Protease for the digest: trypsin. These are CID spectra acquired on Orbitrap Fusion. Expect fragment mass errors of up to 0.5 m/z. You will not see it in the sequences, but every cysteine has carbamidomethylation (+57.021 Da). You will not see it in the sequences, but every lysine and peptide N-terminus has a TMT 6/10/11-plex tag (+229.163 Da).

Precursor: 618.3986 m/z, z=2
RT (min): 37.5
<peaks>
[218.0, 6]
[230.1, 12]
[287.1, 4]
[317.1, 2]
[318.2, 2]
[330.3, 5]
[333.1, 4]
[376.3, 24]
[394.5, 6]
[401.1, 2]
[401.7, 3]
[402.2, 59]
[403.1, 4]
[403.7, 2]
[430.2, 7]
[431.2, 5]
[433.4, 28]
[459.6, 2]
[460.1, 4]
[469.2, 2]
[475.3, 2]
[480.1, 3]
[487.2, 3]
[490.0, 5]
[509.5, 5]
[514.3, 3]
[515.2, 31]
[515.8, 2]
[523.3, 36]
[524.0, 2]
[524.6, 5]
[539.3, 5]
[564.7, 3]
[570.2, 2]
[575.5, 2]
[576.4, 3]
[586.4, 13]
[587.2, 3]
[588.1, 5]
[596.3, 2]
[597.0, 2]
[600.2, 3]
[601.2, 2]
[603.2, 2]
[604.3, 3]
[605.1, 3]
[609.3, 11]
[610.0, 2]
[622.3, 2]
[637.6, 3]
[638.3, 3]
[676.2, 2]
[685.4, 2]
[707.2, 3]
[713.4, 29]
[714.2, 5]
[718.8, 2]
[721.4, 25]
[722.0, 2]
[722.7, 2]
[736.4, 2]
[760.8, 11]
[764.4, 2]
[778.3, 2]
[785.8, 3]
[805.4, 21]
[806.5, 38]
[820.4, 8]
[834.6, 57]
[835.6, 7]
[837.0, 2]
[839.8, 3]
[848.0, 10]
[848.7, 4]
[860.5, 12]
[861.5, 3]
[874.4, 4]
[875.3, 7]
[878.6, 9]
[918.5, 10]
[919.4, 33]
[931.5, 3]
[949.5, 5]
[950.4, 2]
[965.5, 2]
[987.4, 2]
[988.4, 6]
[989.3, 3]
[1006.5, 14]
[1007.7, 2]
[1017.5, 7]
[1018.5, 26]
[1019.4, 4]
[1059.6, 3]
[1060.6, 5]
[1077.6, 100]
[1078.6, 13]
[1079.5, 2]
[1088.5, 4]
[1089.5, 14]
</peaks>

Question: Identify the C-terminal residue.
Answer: K, lysine.

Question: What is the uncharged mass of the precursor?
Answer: Evaluating 2 × (m/z − 1.00728) gives 1234.783 Da.

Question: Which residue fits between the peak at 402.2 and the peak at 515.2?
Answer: Subtraction gives 113.0, which matches the residue mass of leucine or isoleucine (L/I) (113.1).

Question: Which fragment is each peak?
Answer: 402.2 b2, 834.6 y5, 523.3 y2, 515.2 b3, 713.4 b5, 721.4 y4, 376.3 y1, 586.4 a4, 860.5 b6, 609.3 precursor-H2O(2+), 835.6 y5 iso1, 714.2 b5 iso1, 949.5 y6, 403.1 b2 iso1, 287.1 b1, 604.3 y3-H2O, 487.2 a3, 861.5 b6 iso1, 685.4 a5, 950.4 y6 iso1, 622.3 y3, 596.3 b4-H2O

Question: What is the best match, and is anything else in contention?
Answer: {"GDIVVFK": 0.98}

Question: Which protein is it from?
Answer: Signal peptidase I (lepB, P00803), residues 129 to 135.